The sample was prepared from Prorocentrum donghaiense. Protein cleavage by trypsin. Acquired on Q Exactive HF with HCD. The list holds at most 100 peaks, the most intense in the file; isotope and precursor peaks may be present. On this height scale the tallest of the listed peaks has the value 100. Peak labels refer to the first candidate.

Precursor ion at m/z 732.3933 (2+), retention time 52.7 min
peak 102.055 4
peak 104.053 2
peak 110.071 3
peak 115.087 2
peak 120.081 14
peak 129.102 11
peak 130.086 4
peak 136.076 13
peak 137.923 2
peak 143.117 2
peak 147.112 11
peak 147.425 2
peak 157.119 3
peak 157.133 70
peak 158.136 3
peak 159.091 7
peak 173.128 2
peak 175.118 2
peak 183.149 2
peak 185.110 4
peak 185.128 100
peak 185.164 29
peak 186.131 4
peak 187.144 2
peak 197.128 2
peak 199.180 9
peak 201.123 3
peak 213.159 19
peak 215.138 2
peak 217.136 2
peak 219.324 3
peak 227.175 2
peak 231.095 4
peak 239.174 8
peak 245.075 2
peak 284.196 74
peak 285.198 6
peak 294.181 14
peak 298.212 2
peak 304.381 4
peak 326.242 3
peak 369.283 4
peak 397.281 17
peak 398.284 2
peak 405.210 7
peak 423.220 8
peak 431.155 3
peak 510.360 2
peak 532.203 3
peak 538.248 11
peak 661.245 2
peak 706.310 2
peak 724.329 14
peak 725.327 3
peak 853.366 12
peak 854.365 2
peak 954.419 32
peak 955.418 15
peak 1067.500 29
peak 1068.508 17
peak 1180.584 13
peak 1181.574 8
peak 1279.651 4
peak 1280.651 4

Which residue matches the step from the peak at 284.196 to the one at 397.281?
A gap of 113.085 fits leucine or isoleucine (L/I), residue mass 113.084.

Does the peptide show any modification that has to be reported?
None.

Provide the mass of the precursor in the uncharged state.
In daltons, 1462.772, from (m/z − 1.00728) × 2.

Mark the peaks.
102.055 E immonium, 120.081 F immonium, 129.102 y(1)-H2O, 130.086 y(1)-NH3, 147.112 y(1), 157.133 a(2), 158.136 a(2) isotope, 159.091 W immonium, 185.128 b(2), 185.164 int(IV-CO), 186.131 b(2) isotope, 187.144 int(LT-CO), 197.128 int(LT-H2O), 199.180 int(IL-CO), 213.159 int(IV), 215.138 int(LT), 227.175 int(IL), 231.095 int(TE), 245.075 int(DE), 284.196 b(3), 285.198 b(3) isotope, 294.181 y(2), 326.242 int(IVI), 369.283 a(4), 397.281 b(4), 398.284 b(4) isotope, 405.210 y(3)-H2O, 423.220 y(3), 431.155 int(EWD), 510.360 b(5), 532.203 int(TEWD), 538.248 y(4), 706.310 y(5)-H2O, 724.329 y(5), 725.327 y(5) isotope, 853.366 y(6), 854.365 y(6) isotope, 954.419 y(7), 955.418 y(7) isotope, 1067.500 y(8), 1068.508 y(8) isotope, 1180.584 y(9), 1279.651 y(10), 1280.651 y(10) isotope

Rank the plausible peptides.
AIVILTEWDEFK (0.99)